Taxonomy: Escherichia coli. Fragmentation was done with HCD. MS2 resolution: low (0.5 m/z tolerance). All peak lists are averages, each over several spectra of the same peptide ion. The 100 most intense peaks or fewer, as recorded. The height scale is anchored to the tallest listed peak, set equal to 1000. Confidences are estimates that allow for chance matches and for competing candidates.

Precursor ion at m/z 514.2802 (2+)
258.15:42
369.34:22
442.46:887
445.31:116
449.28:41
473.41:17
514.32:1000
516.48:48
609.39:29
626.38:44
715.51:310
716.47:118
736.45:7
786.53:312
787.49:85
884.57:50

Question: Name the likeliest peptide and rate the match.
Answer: GSPAAQAGLQK [99%]

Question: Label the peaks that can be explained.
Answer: 442.46 -> y9++ | 786.53 -> y8 | 715.51 -> y7 | 716.47 -> y7 13C | 445.31 -> y4 | 787.49 -> y8 13C | 516.48 -> y5 | 626.38 -> y6-H2O | 258.15 -> y2-NH3 | 736.45 -> b9-NH3

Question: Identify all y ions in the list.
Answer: y4, y5, y7, y8 and y9.

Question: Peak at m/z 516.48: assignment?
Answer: Peak at m/z 516.48, assigned y5: the last 5 residues (AGLQK), charge 1+.

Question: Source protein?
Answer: Periplasmic pH-dependent serine endoprotease DegQ (degQ, P39099), residues 400 to 410.